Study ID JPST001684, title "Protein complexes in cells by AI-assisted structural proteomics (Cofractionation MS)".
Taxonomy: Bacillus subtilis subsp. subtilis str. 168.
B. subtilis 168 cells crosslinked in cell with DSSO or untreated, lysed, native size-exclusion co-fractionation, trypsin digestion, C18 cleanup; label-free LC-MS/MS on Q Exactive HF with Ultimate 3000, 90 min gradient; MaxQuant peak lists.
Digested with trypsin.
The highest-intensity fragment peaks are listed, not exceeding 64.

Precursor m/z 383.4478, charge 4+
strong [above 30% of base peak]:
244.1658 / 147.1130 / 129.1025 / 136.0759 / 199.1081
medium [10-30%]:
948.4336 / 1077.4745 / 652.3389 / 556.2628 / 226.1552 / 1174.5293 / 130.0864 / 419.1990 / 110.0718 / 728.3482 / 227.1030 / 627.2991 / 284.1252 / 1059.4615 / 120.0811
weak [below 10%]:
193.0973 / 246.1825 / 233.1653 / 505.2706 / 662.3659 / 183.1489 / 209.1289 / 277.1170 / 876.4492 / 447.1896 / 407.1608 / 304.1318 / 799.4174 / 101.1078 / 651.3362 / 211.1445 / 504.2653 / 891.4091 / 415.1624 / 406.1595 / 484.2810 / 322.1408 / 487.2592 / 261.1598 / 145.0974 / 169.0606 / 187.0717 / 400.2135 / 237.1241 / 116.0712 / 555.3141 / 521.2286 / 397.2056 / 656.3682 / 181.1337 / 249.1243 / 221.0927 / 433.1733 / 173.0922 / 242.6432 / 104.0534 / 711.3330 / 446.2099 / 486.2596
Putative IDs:
1. LPEGYTAHFRDPK	0.99
Modified residues: none | Calculated monoisotopic mass: 1529.7627 Da | Share of listed intensity explained: 54% | Source protein: Sucrose-6-phosphate hydrolase (sacA, P07819) | Residues: 152-164 | Measured neutral mass: 1529.762 Da | Stretches of unproven order: L1-P2, E3-G4, T6-A7, F9-D11
Peak assignments:
101.1078	imm K
110.0718	imm H
120.0811	imm F
129.1025	y1-H2O
130.0864	y1-NH3
136.0759	imm Y
147.1130	y1
183.1489	a2
211.1445	b2
226.1552	y2-H2O
244.1658	y2
284.1252	internal PEG
304.1318	internal GYT-H2O
322.1408	internal GYT
397.2056	b4
400.2135	y6++
447.1896	internal PEGY
486.2596	y8++
556.2628	internal HFRD
662.3659	y5
799.4174	y6